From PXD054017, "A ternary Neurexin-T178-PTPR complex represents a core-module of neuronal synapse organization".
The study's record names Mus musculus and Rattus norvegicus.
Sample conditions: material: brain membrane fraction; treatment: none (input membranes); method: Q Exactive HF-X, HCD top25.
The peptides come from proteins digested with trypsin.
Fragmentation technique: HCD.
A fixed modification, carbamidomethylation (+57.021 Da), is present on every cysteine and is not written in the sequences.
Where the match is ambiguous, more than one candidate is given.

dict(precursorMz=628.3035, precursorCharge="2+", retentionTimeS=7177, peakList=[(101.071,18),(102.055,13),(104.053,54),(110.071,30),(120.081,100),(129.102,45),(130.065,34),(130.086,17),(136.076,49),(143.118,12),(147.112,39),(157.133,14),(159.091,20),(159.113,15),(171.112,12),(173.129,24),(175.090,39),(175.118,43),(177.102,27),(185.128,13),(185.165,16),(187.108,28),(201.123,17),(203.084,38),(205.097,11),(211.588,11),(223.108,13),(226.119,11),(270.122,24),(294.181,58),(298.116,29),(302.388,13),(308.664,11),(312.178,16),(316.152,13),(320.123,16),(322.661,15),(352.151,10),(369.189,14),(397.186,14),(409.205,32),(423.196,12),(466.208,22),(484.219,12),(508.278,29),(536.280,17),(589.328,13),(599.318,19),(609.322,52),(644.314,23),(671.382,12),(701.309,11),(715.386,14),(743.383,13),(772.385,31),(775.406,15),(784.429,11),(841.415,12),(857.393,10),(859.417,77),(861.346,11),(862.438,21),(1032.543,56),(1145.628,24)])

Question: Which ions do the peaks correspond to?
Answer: 120.08 -> imm. F | 859.42 -> y7 | 294.18 -> y2 | 609.32 -> y5 | 136.08 -> imm. Y | 129.10 -> y1-18 | 147.11 -> y1 | 409.21 -> y3 | 772.39 -> y6 | 508.28 -> y4 | 298.12 -> b2 | 187.11 -> internal VS | 270.12 -> a2 | 173.13 -> internal TV-28 | 466.21 -> b4-18 | 159.09 -> imm. W | 101.07 -> imm. Q | 130.09 -> y1-17 | 201.12 -> internal TV | 159.11 -> internal VS-28 | 397.19 -> b3 | 369.19 -> a3 | 316.15 -> internal TVD | 484.22 -> b4 | 841.42 -> y7-18 | 352.15 -> internal SYT

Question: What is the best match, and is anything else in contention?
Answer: [-17.0265]-QWVSYTVDFK [confident, 99%]
Apparently also in the isolation window: MAIVADHLGLSWTELAR (3+), giving 175.12 -> y1 | 203.08 -> b2 | 589.33 -> y5 | 775.41 -> y6 | 862.44 -> y7 | 1032.54 -> y9 | 1145.63 -> y10